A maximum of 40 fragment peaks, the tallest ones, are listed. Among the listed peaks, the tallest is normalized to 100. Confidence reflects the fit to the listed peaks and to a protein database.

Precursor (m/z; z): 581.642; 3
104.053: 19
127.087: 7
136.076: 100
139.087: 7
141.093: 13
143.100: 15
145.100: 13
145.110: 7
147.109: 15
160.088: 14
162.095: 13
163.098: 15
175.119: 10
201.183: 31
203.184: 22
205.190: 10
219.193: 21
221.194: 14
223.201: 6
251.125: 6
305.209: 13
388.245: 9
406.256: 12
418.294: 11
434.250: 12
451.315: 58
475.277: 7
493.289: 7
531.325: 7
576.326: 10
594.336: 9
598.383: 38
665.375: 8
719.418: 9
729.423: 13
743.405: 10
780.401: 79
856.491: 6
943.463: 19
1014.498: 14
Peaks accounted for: 104.053 (imm M); 136.076 (imm Y); 305.209 (cleaved tag); 406.256 (b1+); 451.315 (y1+); 475.277 (b2-H2O+); 493.289 (b2+); 576.326 (b3-H2O+); 594.336 (b3+); 598.383 (y2+); 665.375 (b4+); 729.423 (y3+); 780.401 (b5+); 943.463 (b6+); 1014.498 (b7+)
Peptide matches:
  (itraq8)-TSTADYAMFK(itraq8), probability 99%
Chemical formula: C64[13C]14H123N17[15N]2O23S
Monoisotopic mass: 1741.9170 Da
Cleavages seen: 9 of 9
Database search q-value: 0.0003
Protein: Fibrinogen gamma chain (FGG, P02679)
Residues: 283-292
Neutral mass: 1741.904 Da

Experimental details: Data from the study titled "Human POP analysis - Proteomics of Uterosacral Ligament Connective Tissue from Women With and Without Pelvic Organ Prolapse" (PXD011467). This one is from Homo sapiens. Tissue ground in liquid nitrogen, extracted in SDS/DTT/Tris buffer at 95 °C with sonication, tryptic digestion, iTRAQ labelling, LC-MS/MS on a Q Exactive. Experimental condition: material: uterosacral ligament connective tissue. For digestion, trypsin was used. These spectra were measured on Q Exactive.